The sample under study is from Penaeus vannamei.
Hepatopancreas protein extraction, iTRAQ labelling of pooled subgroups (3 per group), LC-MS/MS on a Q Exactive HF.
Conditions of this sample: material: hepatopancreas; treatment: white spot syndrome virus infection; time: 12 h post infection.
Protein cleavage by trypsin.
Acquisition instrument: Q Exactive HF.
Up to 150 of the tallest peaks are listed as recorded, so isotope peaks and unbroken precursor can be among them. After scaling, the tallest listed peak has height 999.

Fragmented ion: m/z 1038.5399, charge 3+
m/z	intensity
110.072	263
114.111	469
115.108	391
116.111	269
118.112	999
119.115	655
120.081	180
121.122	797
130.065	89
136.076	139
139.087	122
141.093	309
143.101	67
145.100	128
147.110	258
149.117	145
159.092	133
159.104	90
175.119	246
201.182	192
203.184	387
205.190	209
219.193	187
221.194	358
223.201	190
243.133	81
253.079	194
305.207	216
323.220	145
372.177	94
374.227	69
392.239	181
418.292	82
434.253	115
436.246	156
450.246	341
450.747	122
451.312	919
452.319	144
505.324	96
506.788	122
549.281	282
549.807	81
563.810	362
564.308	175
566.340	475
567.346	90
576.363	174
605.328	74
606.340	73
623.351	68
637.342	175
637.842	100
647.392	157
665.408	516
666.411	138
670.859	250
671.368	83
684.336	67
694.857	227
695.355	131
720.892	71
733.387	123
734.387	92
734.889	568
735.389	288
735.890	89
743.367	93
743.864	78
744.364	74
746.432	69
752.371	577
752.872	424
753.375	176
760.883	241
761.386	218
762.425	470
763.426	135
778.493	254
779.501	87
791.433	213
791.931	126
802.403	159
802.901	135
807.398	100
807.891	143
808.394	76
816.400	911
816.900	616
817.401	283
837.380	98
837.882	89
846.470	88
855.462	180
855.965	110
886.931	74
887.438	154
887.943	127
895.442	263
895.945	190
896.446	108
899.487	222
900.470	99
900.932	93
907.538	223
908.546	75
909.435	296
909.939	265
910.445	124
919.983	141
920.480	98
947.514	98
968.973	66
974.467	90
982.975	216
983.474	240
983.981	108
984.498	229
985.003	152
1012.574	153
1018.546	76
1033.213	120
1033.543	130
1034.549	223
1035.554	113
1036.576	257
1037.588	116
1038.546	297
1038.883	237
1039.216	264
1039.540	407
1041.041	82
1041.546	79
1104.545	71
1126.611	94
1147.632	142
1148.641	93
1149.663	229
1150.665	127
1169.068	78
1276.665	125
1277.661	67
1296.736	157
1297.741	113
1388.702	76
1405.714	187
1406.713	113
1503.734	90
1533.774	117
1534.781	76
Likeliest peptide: (itraq8)-SLAADHLNFDDQWFLEEIVDK(itraq8)
Estimated probability: 0.99
Lower-ranked matches: none found
Elemental formula: C128[13C]14H213N33[15N]2O43
Theoretical neutral mass: 3112.5967 Da
Precursor error: +0.4 ppm
Matched intensity: 56%
Backbone bonds with an ion: 20 of 20
Observed mass: 3112.598 Da
Peptide ends: one end was not made by the enzyme
Order not fixed by the main ion series: none
Annotated peaks: 110.072 imm(H), 114.111 tag reporter, 115.108 tag reporter, 116.111 tag reporter, 118.112 tag reporter, 119.115 tag reporter, 121.122 tag reporter, 159.092 imm(W), 243.133 int(LE), 372.177 int(LEE), 392.239 b1, 450.246 b6²⁺, 450.747 b6²⁺ 13C, 451.312 y1, 452.319 y1 13C, 505.324 b2, 506.788 b7²⁺, 563.810 b8²⁺, 564.308 b8²⁺ 13C, 566.340 y2, 567.346 y2 13C, 576.363 b3, 637.342 b9²⁺, 637.842 b9²⁺ 13C, 647.392 b4, 665.408 y3, 666.411 y3 13C, 694.857 b10²⁺, 695.355 b10²⁺ 13C, 733.387 y9-NH3²⁺, 743.367 b11-H2O²⁺, 743.864 b11-H2O²⁺ 13C, 744.364 b11-H2O²⁺ 13C2, 752.371 b11²⁺, 752.872 b11²⁺ 13C, 753.375 b11²⁺ 13C2, 762.425 b5, 763.426 b5 13C, 778.493 y4, 779.501 y4 13C, 807.398 b12-H2O²⁺, 807.891 b12-NH3²⁺, 808.394 b12-NH3²⁺ 13C, 816.400 b12²⁺, 816.900 b12²⁺ 13C, 817.401 b12²⁺ 13C2, 899.487 b6, 900.932 b13-NH3²⁺, 907.538 y5, 908.546 y5 13C, 909.435 b13²⁺, 909.939 b13²⁺ 13C, 910.445 b13²⁺ 13C2, 974.467 b14-NH3²⁺, 982.975 b14²⁺, 983.474 b14²⁺ 13C, 983.981 b14²⁺ 13C2, 1012.574 b7, 1036.576 y6, 1037.588 y6 13C, 1126.611 b8, 1149.663 y7, 1150.665 y7 13C, 1296.736 y8, 1297.741 y8 13C, 1388.702 b10, 1503.734 b11